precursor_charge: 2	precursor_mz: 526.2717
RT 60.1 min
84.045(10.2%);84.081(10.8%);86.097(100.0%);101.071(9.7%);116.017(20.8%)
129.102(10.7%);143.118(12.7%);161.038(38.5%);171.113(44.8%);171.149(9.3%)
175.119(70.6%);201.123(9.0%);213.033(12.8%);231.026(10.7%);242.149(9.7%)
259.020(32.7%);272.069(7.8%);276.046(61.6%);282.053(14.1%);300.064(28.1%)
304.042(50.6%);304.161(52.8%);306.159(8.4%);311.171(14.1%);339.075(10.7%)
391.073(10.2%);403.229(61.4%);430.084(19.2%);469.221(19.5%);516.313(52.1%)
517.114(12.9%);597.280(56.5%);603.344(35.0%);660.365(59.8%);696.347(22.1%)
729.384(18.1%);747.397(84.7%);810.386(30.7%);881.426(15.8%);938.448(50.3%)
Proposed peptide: LGANVQYMR, firm
Modified residues: none | Elemental formula: C45H74N14O13S | Calculated monoisotopic mass: 1050.5280 Da | Mass error: +0.8 ppm | Explained intensity: 38% | Cleavages seen: 8 of 8 | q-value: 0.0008 | Neutral mass: 1050.529 Da | Residues whose order the peaks leave open: none
Peaks accounted for:
84.045(10.2%) "immonium Q-17";84.081(10.8%) "n/a";86.097(100.0%) "immonium L/I";101.071(9.7%) "immonium Q";116.017(20.8%) "n/a"
129.102(10.7%) "n/a";143.118(12.7%) "a2";161.038(38.5%) "n/a";171.113(44.8%) "b2";171.149(9.3%) "n/a"
175.119(70.6%) "y1";201.123(9.0%) "n/a";213.033(12.8%) "n/a";231.026(10.7%) "n/a";242.149(9.7%) "b3"
259.020(32.7%) "n/a";272.069(7.8%) "n/a";276.046(61.6%) "n/a";282.053(14.1%) "n/a";300.064(28.1%) "n/a"
304.042(50.6%) "n/a";304.161(52.8%) "n/a";306.159(8.4%) "y2";311.171(14.1%) "n/a";339.075(10.7%) "n/a"
391.073(10.2%) "n/a";403.229(61.4%) "n/a";430.084(19.2%) "n/a";469.221(19.5%) "y3";516.313(52.1%) "n/a"
517.114(12.9%) "n/a";597.280(56.5%) "y4";603.344(35.0%) "n/a";660.365(59.8%) "n/a";696.347(22.1%) "y5"
729.384(18.1%) "n/a";747.397(84.7%) "n/a";810.386(30.7%) "y6";881.426(15.8%) "y7";938.448(50.3%) "y8"

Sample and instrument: Protease: trypsin. The measurements were made on Q Exactive Plus.